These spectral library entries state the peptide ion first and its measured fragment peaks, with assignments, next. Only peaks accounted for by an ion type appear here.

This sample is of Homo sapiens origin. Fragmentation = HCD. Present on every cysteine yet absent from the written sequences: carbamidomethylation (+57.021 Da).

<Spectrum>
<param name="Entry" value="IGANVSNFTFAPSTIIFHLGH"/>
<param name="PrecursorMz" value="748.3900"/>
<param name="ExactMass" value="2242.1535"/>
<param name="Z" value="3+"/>
<mass>156.077 171.113 213.100 242.149 243.109 268.129 286.139 326.182 339.166 357.177 398.219 427.268 438.236 455.259 463.242 561.307 610.310 723.398 803.413 836.471 886.437 887.429 937.529 992.511 1024.544 1034.502 1035.510 1103.586 1121.608 1192.630 1339.707</mass>
<h>286 297 190 91 107 172 98 228 72 191 174 79 95 197 355 172 583 433 88 194 258 191 104 211 277 91 98 176 999 299 106</h>
<label>"y1" "b2" "y2" "b3" "internal GAN" "internal PST-H2O" "internal PST" "y3" "b4-NH3" "internal APST" "internal IFH" "a5" "b5-NH3" "b5" "y4" "y10++" "y5" "y6" "b8" "y7" "b9-H2O" "b9-NH3" "y8" "y18-H2O++" "y9" "b10-NH3" "b10-NH3 13C" "y10-H2O" "y10" "y11" "y12"</label>
</Spectrum>
Confidence: confident

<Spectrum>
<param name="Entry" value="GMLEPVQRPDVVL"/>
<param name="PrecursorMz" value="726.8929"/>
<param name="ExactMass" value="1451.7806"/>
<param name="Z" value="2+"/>
<mass>104.052 132.102 161.074 169.133 189.069 197.128 215.138 231.169 243.133 284.139 302.152 312.156 374.172 403.198 431.194 481.287 511.802 693.363 698.418 826.476 911.469 925.546 1005.569 1022.596 1123.547 1133.632 1151.636 1222.629 1264.715 1321.692</mass>
<h>14 34 106 14 219 17 54 41 151 14 252 16 14 38 74 23 106 60 55 74 38 34 20 999 46 38 163 65 42 15</h>
<label>"imm(M)" "y1" "a2" "internal PV-CO" "b2" "internal PV" "internal LE-CO" "y2" "internal LE" "b3-H2O" "b3" "internal PDV" "internal MLE" "a4" "b4" "internal PVQR" "y9++" "internal PVQRPD" "y6" "y7" "b8" "y8" "y9-NH3" "y9" "b10" "y10-H2O" "y10" "b11" "y11" "b12"</label>
</Spectrum>
Confidence: fairly confident

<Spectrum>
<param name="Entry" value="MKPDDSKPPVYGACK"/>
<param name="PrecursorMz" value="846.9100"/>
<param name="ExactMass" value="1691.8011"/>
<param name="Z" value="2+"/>
<mass>129.102 130.086 147.112 260.142 307.144 328.114 378.183 415.144 435.205 543.241 587.247 598.264 611.308 640.296 708.336 717.339 774.378 794.384 802.381 837.899 891.439 1019.535 1106.558 1221.599 1336.642 1386.699 1433.670</mass>
<h>883 22 74 133 94 158 21 130 77 385 41 128 27 29 40 760 33 108 172 26 999 37 128 74 31 22 371</h>
<label>"y1-H2O" "y1-NH3" "y1" "b2" "y2" "internal PDD" "y3" "internal PDDS" "y4" "internal PDDSK" "b5" "y5" "y11++" "internal PDDSKP" "y13-H2O++" "y13++" "a7" "y7" "b7" "prec-H2O++" "y8" "y9" "y10" "y11" "y12" "b13" "y13"</label>
</Spectrum>
Confidence: confident